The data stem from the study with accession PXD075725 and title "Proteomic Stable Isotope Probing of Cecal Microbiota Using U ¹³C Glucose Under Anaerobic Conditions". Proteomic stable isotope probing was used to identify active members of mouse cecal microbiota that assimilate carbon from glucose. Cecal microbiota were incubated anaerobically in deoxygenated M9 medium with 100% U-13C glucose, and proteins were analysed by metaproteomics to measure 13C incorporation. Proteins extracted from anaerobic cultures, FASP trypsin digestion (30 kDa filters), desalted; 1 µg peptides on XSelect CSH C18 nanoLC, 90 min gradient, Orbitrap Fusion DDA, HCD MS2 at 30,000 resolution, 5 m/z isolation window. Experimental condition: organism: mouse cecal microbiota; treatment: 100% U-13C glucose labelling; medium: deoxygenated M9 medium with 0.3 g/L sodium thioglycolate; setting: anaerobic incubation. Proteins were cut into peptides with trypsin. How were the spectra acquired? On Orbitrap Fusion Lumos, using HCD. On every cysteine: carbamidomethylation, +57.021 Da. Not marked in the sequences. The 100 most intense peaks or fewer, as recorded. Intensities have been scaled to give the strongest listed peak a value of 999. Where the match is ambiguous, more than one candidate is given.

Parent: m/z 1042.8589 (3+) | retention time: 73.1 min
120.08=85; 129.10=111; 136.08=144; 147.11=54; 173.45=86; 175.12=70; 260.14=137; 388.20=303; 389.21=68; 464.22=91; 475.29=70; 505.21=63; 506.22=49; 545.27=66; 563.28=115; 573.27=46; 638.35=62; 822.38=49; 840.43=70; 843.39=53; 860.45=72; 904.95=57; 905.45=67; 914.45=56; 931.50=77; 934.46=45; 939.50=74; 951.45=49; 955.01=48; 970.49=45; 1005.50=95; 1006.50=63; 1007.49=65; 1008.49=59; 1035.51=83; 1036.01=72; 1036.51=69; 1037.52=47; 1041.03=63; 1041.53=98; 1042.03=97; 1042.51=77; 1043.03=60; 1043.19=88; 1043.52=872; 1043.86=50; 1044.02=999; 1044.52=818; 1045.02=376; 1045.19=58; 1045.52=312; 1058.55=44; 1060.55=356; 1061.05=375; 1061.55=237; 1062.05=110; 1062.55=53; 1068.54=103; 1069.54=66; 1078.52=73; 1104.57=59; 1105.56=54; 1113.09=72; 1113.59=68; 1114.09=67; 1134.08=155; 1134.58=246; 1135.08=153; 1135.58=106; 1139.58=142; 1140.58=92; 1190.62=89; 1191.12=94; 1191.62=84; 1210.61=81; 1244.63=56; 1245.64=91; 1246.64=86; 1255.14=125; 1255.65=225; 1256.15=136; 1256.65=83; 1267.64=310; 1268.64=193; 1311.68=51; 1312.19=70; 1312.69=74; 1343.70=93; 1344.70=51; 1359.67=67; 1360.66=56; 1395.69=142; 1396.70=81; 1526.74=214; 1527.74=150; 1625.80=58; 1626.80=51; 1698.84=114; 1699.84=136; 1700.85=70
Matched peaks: -
Best match: unassigned